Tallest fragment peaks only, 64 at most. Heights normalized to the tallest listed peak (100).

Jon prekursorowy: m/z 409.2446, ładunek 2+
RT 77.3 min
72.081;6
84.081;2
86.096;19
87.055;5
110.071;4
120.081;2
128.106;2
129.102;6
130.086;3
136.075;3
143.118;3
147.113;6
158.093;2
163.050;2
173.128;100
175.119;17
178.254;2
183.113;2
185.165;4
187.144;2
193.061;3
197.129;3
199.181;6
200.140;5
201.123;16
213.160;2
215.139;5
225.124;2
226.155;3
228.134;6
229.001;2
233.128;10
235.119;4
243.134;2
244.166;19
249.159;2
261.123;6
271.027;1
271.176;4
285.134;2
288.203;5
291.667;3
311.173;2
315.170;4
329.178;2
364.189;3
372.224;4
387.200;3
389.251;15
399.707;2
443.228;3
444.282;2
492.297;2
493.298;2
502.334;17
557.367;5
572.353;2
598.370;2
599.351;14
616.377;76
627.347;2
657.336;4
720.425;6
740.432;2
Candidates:
1. PYISLPK [moderate, 80%]
Observed mass: 816.475 Da
Peak identities:
- 84.08: Imm-K-NH3
- 86.10: Imm-L/I
- 129.10: y(1)-H2O
- 130.09: y(1)-NH3
- 136.08: Imm-Y
- 147.11: y(1)
- 226.16: y(2)-H2O
- 233.13: a(2)
- 244.17: y(2)
- 261.12: b(2)
- 443.23: b(4)-H2O
- 444.28: y(4)
- 557.37: y(5)
- 720.43: y(6)

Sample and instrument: Experimental condition: organism: Saccharomyces cerevisiae. The digestion used trypsin. MS/MS fragmentation: HCD.